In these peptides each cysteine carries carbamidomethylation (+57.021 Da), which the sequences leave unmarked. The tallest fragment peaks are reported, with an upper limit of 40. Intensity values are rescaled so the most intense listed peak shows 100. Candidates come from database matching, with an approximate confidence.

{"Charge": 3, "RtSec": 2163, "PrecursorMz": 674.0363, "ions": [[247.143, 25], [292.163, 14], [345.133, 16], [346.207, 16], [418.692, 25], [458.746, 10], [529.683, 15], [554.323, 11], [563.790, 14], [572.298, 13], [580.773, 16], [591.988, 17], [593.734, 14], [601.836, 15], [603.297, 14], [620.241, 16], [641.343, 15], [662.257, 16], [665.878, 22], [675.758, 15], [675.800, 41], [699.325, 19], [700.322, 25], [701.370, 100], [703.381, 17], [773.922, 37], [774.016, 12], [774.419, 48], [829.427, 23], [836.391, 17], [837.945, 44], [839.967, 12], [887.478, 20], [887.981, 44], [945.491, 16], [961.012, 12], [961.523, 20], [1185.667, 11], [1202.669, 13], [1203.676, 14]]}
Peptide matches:
  VFVQTDKPIYKPEQTVK (prob. 99%)
Formula: C94H150N22O27
Calculated mass: 2019.1041 Da
Share of listed intensity explained: 57%
Bonds covered: 8 of 16
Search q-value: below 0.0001
Order taken from the database: T5-D6, P8-K11, P12-T15, V16-K17
Fragment annotation: {"b2": 247.143, "int YK": 292.163, "int QTD": 345.133, "b3": 346.207, "y15^3": 591.988, "y10^2": 601.836, "y11^2": 665.878, "y6": 701.370, "y13^2": 773.922, "y13^2 iso1": 774.419, "y14-NH3^2": 829.427, "y14^2": 837.945, "y15^2": 887.478, "b15^2": 887.981, "y16^2": 961.012, "y10-NH3": 1185.667, "y10": 1202.669, "y10 iso1": 1203.676}

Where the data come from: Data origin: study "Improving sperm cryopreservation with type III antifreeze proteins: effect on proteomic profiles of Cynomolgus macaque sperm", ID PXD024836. Sample conditions: organism: Macaca fascicularis; material: sperm. Digestion enzyme: trypsin. Spectra were acquired on timsTOF Pro.